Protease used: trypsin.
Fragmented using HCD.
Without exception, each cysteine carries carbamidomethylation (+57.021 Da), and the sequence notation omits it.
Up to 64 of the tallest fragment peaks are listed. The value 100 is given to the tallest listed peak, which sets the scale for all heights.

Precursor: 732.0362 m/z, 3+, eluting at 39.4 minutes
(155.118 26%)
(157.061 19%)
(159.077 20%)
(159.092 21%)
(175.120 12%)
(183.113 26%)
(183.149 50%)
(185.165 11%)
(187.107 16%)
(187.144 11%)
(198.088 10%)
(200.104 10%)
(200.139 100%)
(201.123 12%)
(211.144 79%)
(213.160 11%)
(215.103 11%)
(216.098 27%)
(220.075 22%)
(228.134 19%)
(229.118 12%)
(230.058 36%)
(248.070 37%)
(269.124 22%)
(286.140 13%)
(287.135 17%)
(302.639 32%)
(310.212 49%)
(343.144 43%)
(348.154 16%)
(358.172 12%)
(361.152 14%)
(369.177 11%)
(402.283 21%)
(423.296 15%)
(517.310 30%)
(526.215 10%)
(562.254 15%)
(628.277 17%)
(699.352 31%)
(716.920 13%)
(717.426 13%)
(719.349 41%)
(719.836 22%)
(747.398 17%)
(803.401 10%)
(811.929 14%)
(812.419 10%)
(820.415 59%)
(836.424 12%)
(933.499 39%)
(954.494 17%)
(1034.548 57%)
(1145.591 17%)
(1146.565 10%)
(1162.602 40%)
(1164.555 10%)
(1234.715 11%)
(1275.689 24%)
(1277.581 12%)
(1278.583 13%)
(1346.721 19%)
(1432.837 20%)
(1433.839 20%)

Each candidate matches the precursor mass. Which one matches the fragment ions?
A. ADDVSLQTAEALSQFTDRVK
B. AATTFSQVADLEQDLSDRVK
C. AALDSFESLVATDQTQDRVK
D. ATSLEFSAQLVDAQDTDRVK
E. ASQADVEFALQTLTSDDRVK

Candidate E. A count of matched b and y ions gives 2 for A, 3 for B, 2 for C, 3 for D and 14 for E.

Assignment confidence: 99%
Annotated peaks:
m/z 402.283: y3
m/z 517.310: y4
m/z 820.415: y7
m/z 933.499: y8
m/z 1034.548: y9
m/z 1162.602: y10
m/z 1275.689: y11
m/z 1346.721: y12
m/z 747.398: y13++
m/z 811.929: y14++
m/z 954.494: y17++
m/z 159.077: b2
m/z 287.135: b3
m/z 358.172: b4
m/z 1145.591: y10-NH3
m/z 269.124: b3-H2O
m/z 286.140: internal ADV
m/z 348.154: internal EFA